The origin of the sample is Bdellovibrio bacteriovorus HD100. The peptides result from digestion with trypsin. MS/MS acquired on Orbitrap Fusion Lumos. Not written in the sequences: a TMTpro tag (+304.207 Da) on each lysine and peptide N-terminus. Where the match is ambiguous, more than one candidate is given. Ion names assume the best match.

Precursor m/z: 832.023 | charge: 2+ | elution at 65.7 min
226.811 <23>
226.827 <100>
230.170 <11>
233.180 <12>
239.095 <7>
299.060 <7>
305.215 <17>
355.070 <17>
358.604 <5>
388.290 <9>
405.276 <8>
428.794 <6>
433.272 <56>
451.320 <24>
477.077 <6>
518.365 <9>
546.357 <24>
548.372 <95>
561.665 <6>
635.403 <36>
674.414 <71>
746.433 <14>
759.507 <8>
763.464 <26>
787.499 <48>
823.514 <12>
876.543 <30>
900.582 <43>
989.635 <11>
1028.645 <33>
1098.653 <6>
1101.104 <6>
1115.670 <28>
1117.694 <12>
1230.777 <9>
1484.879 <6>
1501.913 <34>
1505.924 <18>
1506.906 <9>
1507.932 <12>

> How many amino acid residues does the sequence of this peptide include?
A total of 9 residues.

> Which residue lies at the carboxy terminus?
K = lysine.

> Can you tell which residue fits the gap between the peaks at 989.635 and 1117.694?
Gap 128.059: glutamine (Q), residue mass 128.059.

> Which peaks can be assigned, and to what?
mz,ion
451.32,y1 +K
548.37,y2 +P
635.40,y3 +S
763.46,y4 +Q
876.54,y5 +L
989.64,y6 +I
1117.69,y7 +Q
1230.78,y8 +I
433.27,b1 +Q
546.36,b2 +I
674.41,b3 +Q
787.50,b4 +I
900.58,b5 +L
1028.65,b6 +Q
1115.67,b7 +S
746.43,y4-NH3
1098.65,b7-NH3
405.28,a1
518.37,a2
759.51,a4
823.51,prec-NH3 2+
305.22,cleaved tag

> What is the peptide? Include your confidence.
QIQILQSPK - 0.99

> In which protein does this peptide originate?
Transcription regulator containing cAMP-binding domain (Bd2591, Q6MK23), residues 206 to 214.

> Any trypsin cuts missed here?
None.